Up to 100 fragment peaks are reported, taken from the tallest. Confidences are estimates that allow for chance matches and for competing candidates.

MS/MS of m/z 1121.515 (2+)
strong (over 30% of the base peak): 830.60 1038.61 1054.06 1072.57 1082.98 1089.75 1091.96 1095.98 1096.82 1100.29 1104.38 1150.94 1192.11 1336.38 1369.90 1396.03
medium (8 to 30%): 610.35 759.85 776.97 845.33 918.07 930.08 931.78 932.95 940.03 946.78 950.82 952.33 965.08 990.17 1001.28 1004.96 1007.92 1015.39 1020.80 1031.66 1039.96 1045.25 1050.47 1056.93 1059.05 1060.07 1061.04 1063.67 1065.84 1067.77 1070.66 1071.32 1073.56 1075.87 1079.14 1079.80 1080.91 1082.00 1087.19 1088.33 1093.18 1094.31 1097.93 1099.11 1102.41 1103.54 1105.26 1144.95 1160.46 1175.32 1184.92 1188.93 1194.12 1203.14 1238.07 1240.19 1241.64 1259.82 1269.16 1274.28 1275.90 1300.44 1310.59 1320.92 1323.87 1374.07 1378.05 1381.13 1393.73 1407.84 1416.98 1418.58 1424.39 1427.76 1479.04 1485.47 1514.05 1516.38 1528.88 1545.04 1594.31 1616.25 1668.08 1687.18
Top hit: GQQANGAANGNAEQTPAAEAM(ox)PK
Posterior probability: 90%
PTMs: oxidation on M21 | Share of listed intensity explained: 6% | Bond coverage: 4 of 22 | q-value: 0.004 | Observed mass: 2241.015 Da | Residues the ladder does not order: G1-A8, N9-N11, A12-Q14, P16-K23
Marked peaks:
y8 830.60
y9 931.78
y12 1259.82
y15 1545.04
b7-NH3 610.35

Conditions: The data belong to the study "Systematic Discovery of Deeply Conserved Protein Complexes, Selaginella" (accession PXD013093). The sample was sourced from Selaginella moellendorffii. Cleaved with trypsin. Measured on Orbitrap Fusion Lumos. Expect fragment mass errors of up to 0.5 m/z.